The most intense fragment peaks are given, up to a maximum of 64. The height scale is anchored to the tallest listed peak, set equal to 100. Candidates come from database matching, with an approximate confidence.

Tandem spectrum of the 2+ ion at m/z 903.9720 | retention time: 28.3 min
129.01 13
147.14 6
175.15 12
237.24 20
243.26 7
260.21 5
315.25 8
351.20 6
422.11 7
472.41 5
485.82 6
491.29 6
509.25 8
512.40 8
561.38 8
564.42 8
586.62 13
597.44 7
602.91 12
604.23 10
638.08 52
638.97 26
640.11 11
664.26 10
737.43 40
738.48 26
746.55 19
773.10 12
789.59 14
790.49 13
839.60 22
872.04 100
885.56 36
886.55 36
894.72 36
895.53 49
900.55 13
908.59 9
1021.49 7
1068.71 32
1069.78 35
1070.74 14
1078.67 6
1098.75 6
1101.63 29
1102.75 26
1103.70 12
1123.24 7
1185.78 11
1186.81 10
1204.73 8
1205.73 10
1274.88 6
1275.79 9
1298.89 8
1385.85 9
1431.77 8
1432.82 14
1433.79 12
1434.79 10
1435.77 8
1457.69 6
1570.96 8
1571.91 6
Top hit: VHNASLSAQPALVENEK
Reliability: 99%
Mods: none
Precursor mass error: +1.3 ppm
Neutral mass: 1805.929 Da
Marked peaks: y1 at 147.14, y10 at 1098.75, y11 at 1185.78, y12 at 1298.89, y13 at 1385.85, y15 at 1570.96, b2 at 237.24, b3 at 351.20, b4 at 422.11, b5 at 509.25, b9 at 908.59, y1-H2O at 129.01, b5-H2O at 491.29, b6-H2O at 604.23, precursor-H2O(2+) at 894.72, y11 iso1 at 1186.81, y15 iso1 at 1571.91

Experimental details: The material is from Arabidopsis thaliana. Conditions of this sample: material: seedlings; time: 10 days old. Proteolytic enzyme: trypsin. Tandem mass spectra were obtained on Orbitrap Fusion. Fragment m/z values are accurate only to about 0.5.